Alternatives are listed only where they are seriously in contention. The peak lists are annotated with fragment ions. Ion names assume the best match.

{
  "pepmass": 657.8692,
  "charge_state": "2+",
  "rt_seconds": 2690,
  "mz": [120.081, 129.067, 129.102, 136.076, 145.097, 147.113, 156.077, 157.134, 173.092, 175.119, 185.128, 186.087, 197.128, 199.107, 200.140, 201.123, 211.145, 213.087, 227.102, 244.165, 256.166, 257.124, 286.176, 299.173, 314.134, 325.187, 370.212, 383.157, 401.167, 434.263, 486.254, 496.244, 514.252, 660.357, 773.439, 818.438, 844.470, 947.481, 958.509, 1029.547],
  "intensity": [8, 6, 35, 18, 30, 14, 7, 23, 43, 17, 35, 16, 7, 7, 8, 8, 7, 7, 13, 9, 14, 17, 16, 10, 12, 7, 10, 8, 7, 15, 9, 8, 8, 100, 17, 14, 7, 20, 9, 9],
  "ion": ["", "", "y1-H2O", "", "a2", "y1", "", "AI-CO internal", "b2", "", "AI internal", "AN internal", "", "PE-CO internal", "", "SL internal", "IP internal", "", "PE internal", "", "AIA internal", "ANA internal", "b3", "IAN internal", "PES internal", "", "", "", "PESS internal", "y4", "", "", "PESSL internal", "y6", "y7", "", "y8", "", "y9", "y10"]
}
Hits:
1. TAIANAIPESSLK - very high
Molecular formula: C57H99N15O20; Intensity explained: 74%; Bonds covered: 8 of 12; Measured neutral mass: 1313.724 Da

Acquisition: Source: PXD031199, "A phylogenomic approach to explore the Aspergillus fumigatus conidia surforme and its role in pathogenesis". Experimental condition: material: conidial surface peptides (trypsin shaving); medium: potato dextrose agar. Proteolysis was carried out with trypsin. These spectra were measured on Q Exactive HF.